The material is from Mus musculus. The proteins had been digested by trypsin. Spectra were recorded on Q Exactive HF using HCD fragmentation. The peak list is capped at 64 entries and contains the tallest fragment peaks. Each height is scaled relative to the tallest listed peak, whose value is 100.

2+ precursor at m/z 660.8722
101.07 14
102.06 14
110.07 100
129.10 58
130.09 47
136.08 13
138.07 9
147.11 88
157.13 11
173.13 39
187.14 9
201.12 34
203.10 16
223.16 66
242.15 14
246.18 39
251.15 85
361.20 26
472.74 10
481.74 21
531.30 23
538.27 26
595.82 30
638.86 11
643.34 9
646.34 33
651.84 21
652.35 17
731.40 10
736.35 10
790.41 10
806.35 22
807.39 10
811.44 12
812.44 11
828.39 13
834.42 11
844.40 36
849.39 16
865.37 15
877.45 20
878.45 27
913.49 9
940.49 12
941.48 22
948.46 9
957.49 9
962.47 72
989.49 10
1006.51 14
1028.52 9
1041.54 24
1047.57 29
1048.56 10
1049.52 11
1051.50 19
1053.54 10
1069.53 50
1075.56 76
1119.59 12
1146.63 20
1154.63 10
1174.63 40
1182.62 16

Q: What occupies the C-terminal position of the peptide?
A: Residue: lysine (K).

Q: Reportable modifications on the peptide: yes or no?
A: Modifications to report: none.

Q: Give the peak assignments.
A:
- y1, 147.11
- b10, 1075.56
- b9, 962.47
- y1-H2O, 129.10
- y1-NH3, 130.09
- b11, 1174.63
- y2, 246.18
- a10, 1047.57
- b9(2+), 481.74
- a11, 1146.63
- p-NH3(2+), 652.35
- b2, 203.10
- imm(Q), 101.07
- b8, 834.42
- b9-H2O(2+), 472.74
- b7, 731.40

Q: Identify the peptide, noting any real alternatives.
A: TTTSRAICQLVK
P(correct): 0.99
Probable second peptide in the scan: LCRVEQDLAM[Oxidation]GTDAEGEK/3 at m/z 660.97, with y8 806.35, b7 844.40, b8 957.49, b9 1028.52